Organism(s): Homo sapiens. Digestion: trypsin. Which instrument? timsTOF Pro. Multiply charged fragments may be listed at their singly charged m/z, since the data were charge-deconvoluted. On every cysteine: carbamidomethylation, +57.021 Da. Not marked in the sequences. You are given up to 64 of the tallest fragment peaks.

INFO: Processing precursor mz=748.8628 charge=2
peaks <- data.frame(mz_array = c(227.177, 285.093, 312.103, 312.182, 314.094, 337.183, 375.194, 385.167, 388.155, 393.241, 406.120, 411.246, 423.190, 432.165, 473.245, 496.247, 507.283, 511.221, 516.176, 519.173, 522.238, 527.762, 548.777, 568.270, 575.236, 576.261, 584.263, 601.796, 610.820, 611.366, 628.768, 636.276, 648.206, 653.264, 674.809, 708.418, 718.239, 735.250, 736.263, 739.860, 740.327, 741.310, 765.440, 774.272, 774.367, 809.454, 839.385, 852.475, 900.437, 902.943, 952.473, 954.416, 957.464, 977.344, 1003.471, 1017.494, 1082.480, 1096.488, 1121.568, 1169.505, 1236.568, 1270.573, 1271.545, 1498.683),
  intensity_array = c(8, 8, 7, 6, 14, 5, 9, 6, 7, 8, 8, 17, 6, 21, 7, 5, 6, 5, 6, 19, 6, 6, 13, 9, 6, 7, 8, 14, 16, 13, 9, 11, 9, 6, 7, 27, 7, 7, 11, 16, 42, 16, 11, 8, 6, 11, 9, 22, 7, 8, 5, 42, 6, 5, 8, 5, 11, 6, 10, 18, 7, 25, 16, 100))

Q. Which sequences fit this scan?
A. LLTSQDVSYDEAR (very high)

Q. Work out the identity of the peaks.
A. 227.177 b2 | 375.194 y3 | 576.261 y10-H2O(2+) | 739.860 prec-H2O(2+) | 740.327 y6 | 839.385 y7 | 954.416 y8 | 1082.480 y9 | 1169.505 y10 | 1270.573 y11

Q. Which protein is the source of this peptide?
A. Spectrin beta chain, erythrocytic (SPTB, P11277), residues 1294 to 1306.

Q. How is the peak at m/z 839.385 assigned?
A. The m/z 839.385 peak is y7, meaning the last 7 residues (VSYDEAR), charge 1+.

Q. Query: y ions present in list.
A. y3, y6, y7, y8, y9, y10 and y11.